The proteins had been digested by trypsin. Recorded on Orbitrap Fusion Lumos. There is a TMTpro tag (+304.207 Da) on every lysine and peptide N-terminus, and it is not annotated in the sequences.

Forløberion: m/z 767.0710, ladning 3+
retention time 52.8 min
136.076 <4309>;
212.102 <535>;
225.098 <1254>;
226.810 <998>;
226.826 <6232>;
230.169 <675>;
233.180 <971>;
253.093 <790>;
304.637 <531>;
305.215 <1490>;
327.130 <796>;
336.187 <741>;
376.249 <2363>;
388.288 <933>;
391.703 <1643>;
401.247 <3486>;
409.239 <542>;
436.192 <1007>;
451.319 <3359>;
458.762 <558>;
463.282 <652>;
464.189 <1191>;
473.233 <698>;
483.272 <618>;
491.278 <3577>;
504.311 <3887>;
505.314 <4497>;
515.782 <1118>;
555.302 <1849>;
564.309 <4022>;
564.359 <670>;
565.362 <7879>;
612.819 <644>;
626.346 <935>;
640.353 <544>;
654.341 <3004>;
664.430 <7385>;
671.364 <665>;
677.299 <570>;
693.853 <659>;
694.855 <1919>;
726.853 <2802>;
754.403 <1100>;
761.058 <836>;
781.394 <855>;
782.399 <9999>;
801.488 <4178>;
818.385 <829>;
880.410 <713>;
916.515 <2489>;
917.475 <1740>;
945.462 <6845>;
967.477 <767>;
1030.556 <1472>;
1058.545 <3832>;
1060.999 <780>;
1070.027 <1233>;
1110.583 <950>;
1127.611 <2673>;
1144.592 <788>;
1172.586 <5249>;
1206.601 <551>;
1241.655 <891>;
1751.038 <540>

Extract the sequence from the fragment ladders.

Precursor m/z 767.0710 at 3+ works out to 2298.191 Da neutral mass.

Stepping through the y ions from the C-terminus, beginning from water plus a proton (19.018):
y1 451.319: +432.301 = K(+304.21)
y2 565.362: +114.043 = N
y3 664.430: +99.068 = V
y4 801.488: +137.058 = H
y5 916.515: +115.027 = D
y6 1030.556: +114.041 = N
y7 1127.611: +97.055 = P
y8 1241.655: +114.044 = N
From the end of the y ladder to the whole peptide (MH+): 1057.54 = a stretch of undetermined residues

b series, read from the N-terminus, starting from a proton (1.007):
b(n) 491.278: +490.271 = maybe W, or A + D, or E + G, after taking off the terminal +304.21; order not shown
b(n) 654.341: +163.063 = Y
b(n) 782.399: +128.058 = Q
b(n) 945.462: +163.063 = Y
b(n) 1058.545: +113.083 = L/I
b(n) 1172.586: +114.041 = N

That gives [490.271]YQYLNPNDHVNK; these steps do not settle the rest. Each L may be isoleucine.

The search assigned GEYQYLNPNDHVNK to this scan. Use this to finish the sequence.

490.271: (+304.21)-GE, 490.271 by calculation
Calculated mass 2298.189 Da; observed 2298.191 Da.

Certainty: very high, 99%
Marked peaks:
ion	m/z
y1	451.319
y2	565.362
y3	664.430
y4	801.488
y4(2+)	401.247
y5	916.515
y5(2+)	458.762
y6	1030.556
y6(2+)	515.782
y7	1127.611
y7(2+)	564.309
y8	1241.655
b2	491.278
b3	654.341
b4	782.399
b5	945.462
b6	1058.545
b7	1172.586
b11(2+)	818.385
y7-17	1110.583
y7-18(2+)	555.302
y8-17(2+)	612.819
a2	463.282
a3	626.346
a4	754.403
a7	1144.592
prec-18(3+)	761.058
NP internal	212.102
DH-28 internal	225.098
DH internal	253.093
PND internal	327.130
PNDH internal	464.189
PNDHVN internal	677.299
Y immonium	136.076
intact tag	305.215